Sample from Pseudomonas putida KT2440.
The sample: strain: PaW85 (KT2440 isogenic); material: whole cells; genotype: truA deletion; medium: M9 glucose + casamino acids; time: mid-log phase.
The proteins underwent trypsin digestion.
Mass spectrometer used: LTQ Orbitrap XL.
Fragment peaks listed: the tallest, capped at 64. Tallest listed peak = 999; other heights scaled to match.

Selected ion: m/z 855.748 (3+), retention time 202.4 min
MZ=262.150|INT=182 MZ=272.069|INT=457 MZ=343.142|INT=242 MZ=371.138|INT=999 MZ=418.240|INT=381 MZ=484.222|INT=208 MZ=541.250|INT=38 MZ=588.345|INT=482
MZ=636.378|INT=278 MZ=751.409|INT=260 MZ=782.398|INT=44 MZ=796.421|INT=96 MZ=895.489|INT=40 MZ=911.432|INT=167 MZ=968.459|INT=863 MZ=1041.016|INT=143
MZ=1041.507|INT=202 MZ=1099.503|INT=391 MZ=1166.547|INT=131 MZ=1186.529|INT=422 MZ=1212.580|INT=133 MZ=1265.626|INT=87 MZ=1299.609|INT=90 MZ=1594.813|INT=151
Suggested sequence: C[+57.0215]Q[-17.0265]VLGENGKPVTLSMGC[+57.0215]YGIGVSR [0.75]
Observed mass: 2564.222 Da
Marked peaks:
- y2+, 262.150
- y4+, 418.240
- y6+, 588.345
- y7+, 751.409
- y8+, 911.432
- y9+, 968.459
- y10+, 1099.503
- y11+, 1186.529
- y12+, 1299.609
- y20++, 1041.507
- b2+, 272.069
- b3+, 371.138
- b4+, 484.222
- a3+, 343.142